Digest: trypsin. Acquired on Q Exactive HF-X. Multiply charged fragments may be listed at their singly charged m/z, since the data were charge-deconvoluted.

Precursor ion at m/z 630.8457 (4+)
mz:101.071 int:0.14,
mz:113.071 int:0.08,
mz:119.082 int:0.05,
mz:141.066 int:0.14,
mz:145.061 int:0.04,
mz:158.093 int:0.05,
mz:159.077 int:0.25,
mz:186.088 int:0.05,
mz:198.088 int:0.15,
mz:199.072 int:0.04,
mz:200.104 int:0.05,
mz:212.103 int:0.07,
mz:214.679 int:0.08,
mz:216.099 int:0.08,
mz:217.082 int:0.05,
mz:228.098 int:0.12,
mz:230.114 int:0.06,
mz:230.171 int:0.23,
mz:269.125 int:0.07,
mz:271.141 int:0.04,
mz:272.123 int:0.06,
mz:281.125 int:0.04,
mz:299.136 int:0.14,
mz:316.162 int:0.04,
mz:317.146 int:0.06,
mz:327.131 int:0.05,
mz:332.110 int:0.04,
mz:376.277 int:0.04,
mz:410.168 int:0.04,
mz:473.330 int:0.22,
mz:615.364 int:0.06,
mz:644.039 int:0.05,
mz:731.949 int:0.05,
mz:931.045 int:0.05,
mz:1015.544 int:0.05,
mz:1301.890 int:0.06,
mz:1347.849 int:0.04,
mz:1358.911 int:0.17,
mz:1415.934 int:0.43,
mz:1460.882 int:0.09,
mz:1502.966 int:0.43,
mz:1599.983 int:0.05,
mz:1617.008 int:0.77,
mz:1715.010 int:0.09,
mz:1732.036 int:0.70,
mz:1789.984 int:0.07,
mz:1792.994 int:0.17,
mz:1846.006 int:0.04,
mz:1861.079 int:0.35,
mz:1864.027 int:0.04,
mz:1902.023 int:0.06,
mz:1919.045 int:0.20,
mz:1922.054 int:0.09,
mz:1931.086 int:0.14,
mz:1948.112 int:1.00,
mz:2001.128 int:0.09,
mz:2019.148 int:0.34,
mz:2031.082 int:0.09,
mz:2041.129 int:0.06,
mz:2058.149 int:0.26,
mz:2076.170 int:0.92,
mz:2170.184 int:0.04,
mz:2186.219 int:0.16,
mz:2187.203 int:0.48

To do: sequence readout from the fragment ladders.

From precursor m/z 630.8457 and charge 4+, the neutral mass comes to 2519.354 Da.

The y ions, taken from the C-terminus, build up from water plus a proton (19.018):
y1 376.277: +357.259 = K(+229.16)
y2 473.330: +97.053 = P
y? 1301.890: +828.560 = an open gap
y? 1358.911: +57.021 = G
y? 1415.934: +57.023 = G
y? 1502.966: +87.032 = S
y? 1617.008: +114.042 = N
y? 1732.036: +115.028 = D
y? 1861.079: +129.043 = E
y? 1948.112: +87.033 = S
y? 2019.148: +71.036 = A
y? 2076.170: +57.022 = G
Between the last y ion and the whole peptide (MH+): 444.19 = an open gap

b series, read from the N-terminus, beginning at a proton (1.007):
b2 159.077: +158.070 = a gap (could be A + S, or G + T, in either order)
b3 216.099: +57.022 = G
b4 317.146: +101.047 = T

b 317.146 plus y 2076.170 differs from the neutral mass plus two protons by 128.05 = Q

These steps get as far as <158.070>GTQGASEDNSGG<828.560>PK[TMT6plex], leaving the gaps open.

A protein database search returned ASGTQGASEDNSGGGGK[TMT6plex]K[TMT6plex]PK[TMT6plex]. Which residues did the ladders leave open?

158.070: AS, 158.069 by calculation
828.560: GGK[TMT6plex]K[TMT6plex], 828.559 by calculation
Whole peptide: calculated 2519.355 Da, measured 2519.354.

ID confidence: 99%
Fragment assignments:
- y(1), 376.277
- y(2), 473.330
- y(6), 1301.890
- y(7), 1358.911
- y(8), 1415.934
- y(9), 1502.966
- y(10), 1617.008
- y(11), 1732.036
- y(12), 1861.079
- y(12)^2, 931.045
- y(13), 1948.112
- y(14), 2019.148
- y(15), 2076.170
- b(2), 159.077
- b(3), 216.099
- b(4), 317.146
- y(10)-NH3, 1599.983
- y(11)-NH3, 1715.010
- y(13)-NH3, 1931.086
- y(14)-H2O, 2001.128
- y(15)-H2O, 2058.149
- y(16)-H2O, 2186.219
- y(16)-NH3, 2187.203
- b(2)-H2O, 141.066
- b(3)-H2O, 198.088
- b(4)-H2O, 299.136
- int. SG, 145.061
- int. QG-CO, 158.093
- int. QG, 186.088
- int. SE-H2O, 199.072
- int. TQ-H2O, 212.103
- int. SE, 217.082
- int. TQ, 230.114
- int. SED, 332.110
- immonium Q, 101.071
- tag ion, 230.171